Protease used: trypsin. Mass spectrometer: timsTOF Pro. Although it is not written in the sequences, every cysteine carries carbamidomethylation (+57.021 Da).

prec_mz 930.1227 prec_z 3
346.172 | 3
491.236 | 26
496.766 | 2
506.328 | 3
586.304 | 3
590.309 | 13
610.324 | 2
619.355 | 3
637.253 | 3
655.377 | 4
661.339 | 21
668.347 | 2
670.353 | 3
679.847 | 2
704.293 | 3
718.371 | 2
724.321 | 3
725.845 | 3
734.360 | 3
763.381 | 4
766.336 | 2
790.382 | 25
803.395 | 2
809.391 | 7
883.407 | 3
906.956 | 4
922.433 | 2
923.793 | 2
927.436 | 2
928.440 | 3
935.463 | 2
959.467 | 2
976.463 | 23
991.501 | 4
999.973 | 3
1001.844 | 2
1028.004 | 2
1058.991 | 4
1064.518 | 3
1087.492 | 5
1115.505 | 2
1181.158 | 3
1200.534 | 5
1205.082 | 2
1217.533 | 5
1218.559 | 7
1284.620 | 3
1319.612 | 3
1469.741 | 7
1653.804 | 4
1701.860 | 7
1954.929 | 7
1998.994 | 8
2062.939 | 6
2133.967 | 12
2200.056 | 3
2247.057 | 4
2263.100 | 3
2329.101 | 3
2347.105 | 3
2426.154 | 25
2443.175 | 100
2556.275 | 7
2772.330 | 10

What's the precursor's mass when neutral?
Subtract 1.00728 from the m/z and multiply the result by 3: 2787.346 Da.

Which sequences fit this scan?
MTLPVIATHYLDNTNQWEAVGMQR (confident, 99%)

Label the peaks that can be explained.
2443.175 = y21; 491.236 = y4; 2426.154 = y21-NH3; 790.382 = y7; 976.463 = y8; 661.339 = y6; 590.309 = y5; 2133.967 = y18; 1998.994 = b17; 1218.559 = y10; 2556.275 = y22; 1469.741 = b13; 2062.939 = y17; 1200.534 = y10-H2O; 1087.492 = y9-NH3; 906.956 = b16^2+; 655.377 = b6; 2247.057 = y19; 1058.991 = y18-NH3^2+; 2329.101 = y20-NH3; 619.355 = PVIATH internal; 999.973 = b17^2+; 1064.518 = b18^2+; 1319.612 = y11; 1115.505 = y19-NH3^2+; 766.336 = y13-NH3^2+

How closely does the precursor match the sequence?
Compared with the calculated m/z (930.1230), the error amounts to -0.4 ppm.

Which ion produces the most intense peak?
The peak at m/z 2443.175 is the ion y21, which here means the last 21 residues (PVIATHYLDNTNQWEAVGMQR), charge 1+.

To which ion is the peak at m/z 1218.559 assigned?
m/z 1218.559 is y10: the last 10 residues (NQWEAVGMQR), charge 1+.